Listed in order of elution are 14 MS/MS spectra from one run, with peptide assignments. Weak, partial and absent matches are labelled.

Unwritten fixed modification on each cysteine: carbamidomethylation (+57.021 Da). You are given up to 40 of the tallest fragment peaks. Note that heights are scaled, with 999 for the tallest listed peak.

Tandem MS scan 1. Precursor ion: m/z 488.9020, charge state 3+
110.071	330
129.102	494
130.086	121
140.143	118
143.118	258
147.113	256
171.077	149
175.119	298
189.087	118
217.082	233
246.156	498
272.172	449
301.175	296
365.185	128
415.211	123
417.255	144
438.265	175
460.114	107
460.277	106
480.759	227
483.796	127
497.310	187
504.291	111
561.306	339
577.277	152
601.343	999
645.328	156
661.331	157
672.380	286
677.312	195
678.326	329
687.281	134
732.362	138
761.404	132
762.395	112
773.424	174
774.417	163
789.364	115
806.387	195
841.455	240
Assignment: TDSATDTTAPK(+114.04)SR
Confidence in the match: almost certain, 99%
Error: -0.7 ppm | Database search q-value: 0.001 | Neutral mass: 1463.684 Da
Peak identities: y(1) = 175.12, a(2) = 189.09, b(2) = 217.08, y(4)++ = 301.18, y(3) = 504.29, y(4) = 601.34, y(5) = 672.38, y(6) = 773.42

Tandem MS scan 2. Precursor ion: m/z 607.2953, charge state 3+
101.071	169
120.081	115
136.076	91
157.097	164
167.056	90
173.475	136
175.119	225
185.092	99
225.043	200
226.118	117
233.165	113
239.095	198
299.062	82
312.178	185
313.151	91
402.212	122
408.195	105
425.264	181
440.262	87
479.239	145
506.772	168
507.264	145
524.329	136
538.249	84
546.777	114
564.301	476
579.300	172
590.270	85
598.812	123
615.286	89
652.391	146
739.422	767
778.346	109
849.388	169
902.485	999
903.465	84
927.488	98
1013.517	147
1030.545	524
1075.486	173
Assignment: LFQK(+114.04)NPEAYSHSER
Confidence in the match: highly likely, 90%
Error: -0.5 ppm | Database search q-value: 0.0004 | Neutral mass: 1818.864 Da
Peak identities: imm Q = 101.07, imm F = 120.08, imm Y = 136.08, y(1) = 175.12, a(2) = 233.17, y(9)++ = 538.25, y(5) = 615.29, y(6) = 778.35, y(7) = 849.39, y(9) = 1075.49
Looks chimeric with: SPQYSQVIHR [z=2] - b(2) = 185.09, y(2) = 312.18, b(3) = 313.15, y(3) = 425.26, y(4) = 524.33, y(5) = 652.39, y(6) = 739.42, y(7) = 902.49, b(8) = 903.47, y(8) = 1030.55

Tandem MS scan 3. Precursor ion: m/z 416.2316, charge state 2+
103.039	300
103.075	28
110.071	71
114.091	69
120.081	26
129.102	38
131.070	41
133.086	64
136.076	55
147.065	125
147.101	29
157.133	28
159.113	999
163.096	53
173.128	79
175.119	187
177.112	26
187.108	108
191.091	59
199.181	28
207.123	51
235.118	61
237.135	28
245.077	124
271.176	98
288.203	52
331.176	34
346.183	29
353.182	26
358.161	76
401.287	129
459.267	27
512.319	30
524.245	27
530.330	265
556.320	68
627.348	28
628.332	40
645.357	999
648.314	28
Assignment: SVDEIIR
Confidence in the match: highly likely, 95%
Error: -1.4 ppm | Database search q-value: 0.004 | Neutral mass: 830.449 Da
Peak identities: a(2) = 159.11, y(1) = 175.12, b(2) = 187.11, internal DE = 245.08, y(2)-NH3 = 271.18, y(2) = 288.20, internal DEI = 358.16, y(3) = 401.29, y(4)-H2O = 512.32, y(4) = 530.33, y(5)-H2O = 627.35, y(5)-NH3 = 628.33, y(5) = 645.36

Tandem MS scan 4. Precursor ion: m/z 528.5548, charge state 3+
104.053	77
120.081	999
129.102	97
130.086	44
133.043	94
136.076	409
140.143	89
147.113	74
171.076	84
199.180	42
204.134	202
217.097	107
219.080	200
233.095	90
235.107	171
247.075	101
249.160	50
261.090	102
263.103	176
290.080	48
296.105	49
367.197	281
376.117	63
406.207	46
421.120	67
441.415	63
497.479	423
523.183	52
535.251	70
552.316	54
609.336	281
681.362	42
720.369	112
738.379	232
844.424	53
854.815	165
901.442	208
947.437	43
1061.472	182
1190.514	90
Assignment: FDMECYEK(+114.04)YGK
Confidence in the match: almost certain, 99%
Error: -0.4 ppm | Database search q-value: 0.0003 | Neutral mass: 1582.643 Da
Peak identities: imm M = 104.05, imm F = 120.08, y(1)-H2O = 129.10, y(1)-NH3 = 130.09, imm C(cam) = 133.04, imm Y = 136.08, y(1) = 147.11, y(2) = 204.13, internal DM-CO = 219.08, internal ME-CO = 233.10, a(2) = 235.11, internal DM = 247.08, internal ME = 261.09, b(2) = 263.10, internal EC = 290.08, y(3) = 367.20, internal DME = 376.12, internal K(+114.04)Y = 406.21, internal MEC = 421.12, b(4) = 523.18, internal YEK(+114.04) = 535.25, y(4) = 609.34, y(5)-H2O = 720.37, y(5) = 738.38, y(6) = 901.44, y(7) = 1061.47, y(8) = 1190.51

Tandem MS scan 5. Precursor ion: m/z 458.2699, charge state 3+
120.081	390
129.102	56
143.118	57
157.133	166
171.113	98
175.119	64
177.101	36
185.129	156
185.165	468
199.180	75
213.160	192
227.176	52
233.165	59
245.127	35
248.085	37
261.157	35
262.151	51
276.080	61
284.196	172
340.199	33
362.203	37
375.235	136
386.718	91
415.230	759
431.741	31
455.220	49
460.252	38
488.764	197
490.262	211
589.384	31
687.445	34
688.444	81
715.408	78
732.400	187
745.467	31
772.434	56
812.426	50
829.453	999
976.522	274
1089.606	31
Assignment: IVALFPK(+114.04)DISR
Confidence in the match: almost certain, 99%
Error: +0.3 ppm | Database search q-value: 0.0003 | Neutral mass: 1371.788 Da
Peak identities: imm F = 120.08, internal VA-CO = 143.12, internal AL-CO = 157.13, internal VA = 171.11, y(1) = 175.12, internal AL = 185.13, a(2) = 185.17, b(2) = 213.16, y(2)-NH3 = 245.13, y(2) = 262.15, b(3) = 284.20, internal PK(+114.04) = 340.20, y(3) = 375.24, y(6)++ = 415.23, y(7)++ = 488.76, y(4) = 490.26, y(5) = 732.40, y(6)-NH3 = 812.43, y(6) = 829.45, y(7) = 976.52, y(8) = 1089.61

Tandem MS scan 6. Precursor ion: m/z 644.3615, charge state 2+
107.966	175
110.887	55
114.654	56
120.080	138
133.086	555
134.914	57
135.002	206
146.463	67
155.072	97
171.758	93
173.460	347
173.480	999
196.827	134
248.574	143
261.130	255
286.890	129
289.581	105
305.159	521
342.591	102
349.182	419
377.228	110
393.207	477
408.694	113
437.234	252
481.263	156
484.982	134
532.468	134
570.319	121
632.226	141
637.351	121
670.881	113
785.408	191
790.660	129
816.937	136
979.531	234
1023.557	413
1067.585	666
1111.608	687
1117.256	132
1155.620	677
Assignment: no peptide assigned
Neutral mass: 1286.708 Da

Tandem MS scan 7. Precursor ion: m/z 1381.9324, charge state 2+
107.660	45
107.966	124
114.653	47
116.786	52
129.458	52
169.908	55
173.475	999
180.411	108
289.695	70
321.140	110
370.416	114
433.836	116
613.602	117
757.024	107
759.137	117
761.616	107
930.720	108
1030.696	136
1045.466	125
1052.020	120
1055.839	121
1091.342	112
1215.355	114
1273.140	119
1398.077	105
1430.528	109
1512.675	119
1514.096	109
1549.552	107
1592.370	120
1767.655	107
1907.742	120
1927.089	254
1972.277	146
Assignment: not identified
Neutral mass: 2761.850 Da

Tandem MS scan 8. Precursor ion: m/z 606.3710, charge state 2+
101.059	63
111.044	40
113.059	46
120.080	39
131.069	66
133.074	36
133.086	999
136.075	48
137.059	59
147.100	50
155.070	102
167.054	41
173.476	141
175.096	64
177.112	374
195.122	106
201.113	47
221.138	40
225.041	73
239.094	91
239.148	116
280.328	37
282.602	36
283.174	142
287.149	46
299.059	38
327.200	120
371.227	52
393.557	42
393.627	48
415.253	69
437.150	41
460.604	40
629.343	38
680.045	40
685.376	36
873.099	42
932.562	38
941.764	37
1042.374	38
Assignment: unidentified
Neutral mass: 1210.727 Da

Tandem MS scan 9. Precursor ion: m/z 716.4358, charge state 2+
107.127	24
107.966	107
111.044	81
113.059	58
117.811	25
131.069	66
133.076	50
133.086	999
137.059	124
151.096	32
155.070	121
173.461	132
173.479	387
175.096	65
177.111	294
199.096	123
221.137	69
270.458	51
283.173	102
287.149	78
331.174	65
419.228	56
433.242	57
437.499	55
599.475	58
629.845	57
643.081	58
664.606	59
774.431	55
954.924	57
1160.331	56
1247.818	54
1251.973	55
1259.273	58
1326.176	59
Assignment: no peptide assigned
Neutral mass: 1430.857 Da

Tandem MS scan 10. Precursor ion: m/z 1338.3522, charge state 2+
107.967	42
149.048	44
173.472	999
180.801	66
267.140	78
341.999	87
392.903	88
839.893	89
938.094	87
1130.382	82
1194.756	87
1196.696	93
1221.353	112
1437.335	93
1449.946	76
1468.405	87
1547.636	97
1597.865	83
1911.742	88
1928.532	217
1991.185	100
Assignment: unknown
Neutral mass: 2674.690 Da

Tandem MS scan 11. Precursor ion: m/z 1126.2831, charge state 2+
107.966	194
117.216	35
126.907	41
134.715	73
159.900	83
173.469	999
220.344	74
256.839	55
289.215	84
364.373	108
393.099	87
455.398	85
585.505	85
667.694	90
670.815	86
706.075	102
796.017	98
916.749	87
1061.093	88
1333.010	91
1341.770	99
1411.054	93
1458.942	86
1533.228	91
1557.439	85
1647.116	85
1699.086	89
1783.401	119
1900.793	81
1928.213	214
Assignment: unassigned
Neutral mass: 2250.552 Da

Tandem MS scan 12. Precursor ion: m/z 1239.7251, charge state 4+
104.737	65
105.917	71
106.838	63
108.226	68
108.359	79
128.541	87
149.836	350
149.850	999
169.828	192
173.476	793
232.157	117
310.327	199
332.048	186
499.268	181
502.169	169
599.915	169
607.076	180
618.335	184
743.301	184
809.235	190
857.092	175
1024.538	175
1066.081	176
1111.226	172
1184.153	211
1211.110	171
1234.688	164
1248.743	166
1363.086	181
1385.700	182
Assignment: none found
Neutral mass: 4954.871 Da

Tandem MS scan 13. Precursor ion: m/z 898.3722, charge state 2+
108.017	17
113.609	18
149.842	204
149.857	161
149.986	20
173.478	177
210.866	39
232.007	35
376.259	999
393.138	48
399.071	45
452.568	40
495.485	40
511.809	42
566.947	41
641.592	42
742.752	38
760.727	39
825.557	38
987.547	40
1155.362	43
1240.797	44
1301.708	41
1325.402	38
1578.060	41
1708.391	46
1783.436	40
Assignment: no confident match
Neutral mass: 1794.730 Da

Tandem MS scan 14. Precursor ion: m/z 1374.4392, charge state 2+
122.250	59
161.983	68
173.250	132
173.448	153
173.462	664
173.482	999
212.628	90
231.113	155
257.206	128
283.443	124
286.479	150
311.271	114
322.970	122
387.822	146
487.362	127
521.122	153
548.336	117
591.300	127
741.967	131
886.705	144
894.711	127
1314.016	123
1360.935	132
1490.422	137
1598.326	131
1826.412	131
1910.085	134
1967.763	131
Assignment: no peptide assigned
Neutral mass: 2746.864 Da

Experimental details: The biological material was derived from Mus musculus. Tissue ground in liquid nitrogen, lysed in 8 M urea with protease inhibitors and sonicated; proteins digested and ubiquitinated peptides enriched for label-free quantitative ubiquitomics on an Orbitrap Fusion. The digestion used trypsin. Instrument used: Orbitrap Fusion. Fragmentation used: HCD.